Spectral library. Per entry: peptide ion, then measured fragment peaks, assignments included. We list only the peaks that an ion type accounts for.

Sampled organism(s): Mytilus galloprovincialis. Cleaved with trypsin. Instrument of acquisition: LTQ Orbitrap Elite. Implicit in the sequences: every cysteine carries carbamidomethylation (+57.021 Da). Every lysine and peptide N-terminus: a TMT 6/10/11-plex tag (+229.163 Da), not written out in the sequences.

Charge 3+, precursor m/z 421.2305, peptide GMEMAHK
102.0547   57 (imm E); 104.0525   165 (imm M); 110.0710   692 (imm H); 230.1701   999 (intact tag); 259.1965   36 (a1);
287.1913   198 (b1); 376.2757   683 (y1); 390.2368   165 (a2); 418.2320   290 (b2); 513.3347   549 (y2);
519.2797   373 (a3); 547.2745   872 (b3); 584.3717   145 (y3); 650.3203   145 (a4); 678.3149   283 (b4);
721.3550   71 (a5); 749.3531   71 (b5)
Chance of being right: 0.99

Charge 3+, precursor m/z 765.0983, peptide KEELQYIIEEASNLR
101.0701   63 (imm Q); 136.0755   192 (imm Y); 158.0927   62 (y1-NH3); 175.1190   295 (y1); 202.0817   51 (int SN);
230.1700   306 (intact tag); 243.1341   81 (int EL); 259.0932   77 (int EE); 271.1762   83 (y2-NH3); 288.2033   60 (y2);
358.7382   55 (b2(2+)); 385.2200   116 (y3-NH3); 560.3131   194 (y5); 625.3639   116 (b6(2+)); 681.9026   140 (b7(2+));
689.3568   239 (y6); 817.5126   149 (a3); 818.4009   587 (y7); 845.5090   681 (b3); 931.4809   643 (y8);
958.5912   370 (b4); 1044.5634   378 (y9); 1058.6611   300 (a5); 1086.6584   999 (b5); 1207.6221   285 (y10);
1335.6746   113 (y11)
Chance of being right: 0.99

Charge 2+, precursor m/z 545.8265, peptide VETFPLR
112.0868   63 (imm R-NH3); 120.0807   452 (imm F); 158.0922   156 (y1-NH3); 175.1189   999 (y1); 230.1701   872 (intact tag);
271.1762   207 (y2-NH3); 301.2435   217 (a1); 329.2384   160 (b1); 368.2292   543 (y3-NH3); 385.2558   200 (y3);
430.2865   99 (a2); 458.2807   443 (b2); 515.2993   181 (y4-NH3); 531.3324   139 (a3); 532.3242   151 (y4);
541.3177   97 (b3-H2O); 559.3284   897 (b3); 633.3715   290 (y5); 678.4020   366 (a4); 688.3868   154 (b4-H2O);
706.3973   513 (b4); 744.4012   40 (y6-H2O); 762.4138   216 (y6); 1090.6442   326 (parent)
Chance of being right: 0.98

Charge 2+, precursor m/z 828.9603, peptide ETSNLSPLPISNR
175.1190   462 (y1); 230.1702   999 (intact tag); 272.1353   163 (y2-NH3); 280.1655   129 (int LSP-H2O); 289.1616   84 (y2);
298.1766   225 (int LSP); 308.1965   88 (int PLP); 331.2178   233 (a1); 359.1672   119 (y3-NH3); 359.2129   383 (b1);
376.1929   164 (y3); 412.2172   95 (int NLSP); 432.2641   77 (a2); 460.2607   159 (b2); 519.2972   100 (a3);
547.2899   213 (b3); 569.3029   261 (y5-NH3); 586.3324   428 (y5); 633.3406   214 (a4); 643.3201   91 (b4-H2O);
661.3353   659 (b4); 746.4200   130 (a5); 774.4194   504 (b5); 796.4689   316 (y7); 833.4543   133 (a6);
843.4376   323 (b6-H2O); 861.4515   598 (b6); 883.5006   322 (y8); 996.5787   190 (y9); 1071.5826   159 (b8);
1197.6501   264 (y11); 1298.6951   183 (y12); 1656.9071   287 (parent)
Chance of being right: 0.99

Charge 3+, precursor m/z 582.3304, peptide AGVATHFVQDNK
110.0712   999 (imm H); 120.0807   214 (imm F); 230.1700   839 (intact tag); 273.2122   121 (a1); 301.2076   247 (b1);
358.2288   115 (b2); 374.7188   39 (b6-H2O(2+)); 376.2759   250 (y1); 383.7229   48 (b6(2+)); 429.3019   106 (a3);
457.2973   232 (b3); 490.3185   201 (y2); 500.3386   55 (a4); 528.3342   544 (b4); 601.3868   160 (a5);
605.3462   140 (y3); 611.3710   263 (b5-H2O); 629.3823   859 (b5); 716.3756   67 (y4-NH3); 733.4059   203 (y4);
738.4423   43 (a6); 766.4343   53 (b6); 832.4717   103 (y5)
Chance of being right: 0.99